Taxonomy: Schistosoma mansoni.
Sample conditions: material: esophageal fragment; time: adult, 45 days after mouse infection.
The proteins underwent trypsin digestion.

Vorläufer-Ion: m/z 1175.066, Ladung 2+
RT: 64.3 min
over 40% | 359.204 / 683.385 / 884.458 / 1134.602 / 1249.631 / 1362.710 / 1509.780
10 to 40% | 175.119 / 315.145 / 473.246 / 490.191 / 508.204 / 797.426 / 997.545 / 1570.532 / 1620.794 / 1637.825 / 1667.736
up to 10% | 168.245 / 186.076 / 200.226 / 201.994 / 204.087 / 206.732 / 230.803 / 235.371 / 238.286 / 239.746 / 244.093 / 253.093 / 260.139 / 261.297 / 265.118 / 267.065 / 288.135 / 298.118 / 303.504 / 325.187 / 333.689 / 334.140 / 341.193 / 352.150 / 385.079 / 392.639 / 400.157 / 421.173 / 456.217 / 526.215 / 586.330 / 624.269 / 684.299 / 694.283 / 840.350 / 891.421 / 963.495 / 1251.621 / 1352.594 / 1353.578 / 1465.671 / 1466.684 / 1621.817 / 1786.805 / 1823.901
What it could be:
1) SSSYTWQFIDHLSNPINPSR	99%
PTMs: none | Formula: C105H153N29O33 | Explained intensity: 83% | Cleavages seen: 14 of 19 | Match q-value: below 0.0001 | Residues the ladder does not order: S1-T5, P18-S19
Ions assigned: y10 1134.602, y13 1509.780, y11 1249.631, y6 683.385, y8 884.458, y12 1362.710, y3 359.204, y9 997.545, y14 1637.825, y4 473.246, y7 797.426, y1 175.119, b5-H2O 508.204, internal WQ 315.145, b11 1352.594, y15 1823.901, b3-H2O 244.093, internal SYT-H2O 334.140, b6-H2O 694.283, b12 isotope 1466.684, internal TW 288.135, internal TW-CO 260.139, b5 526.215, b12 1465.671, b7 840.350, y5 586.330, y4-NH3 456.217, internal YT 265.118, internal NPI 325.187, internal SYT 352.150, y3-H2O 341.193, internal DH 253.093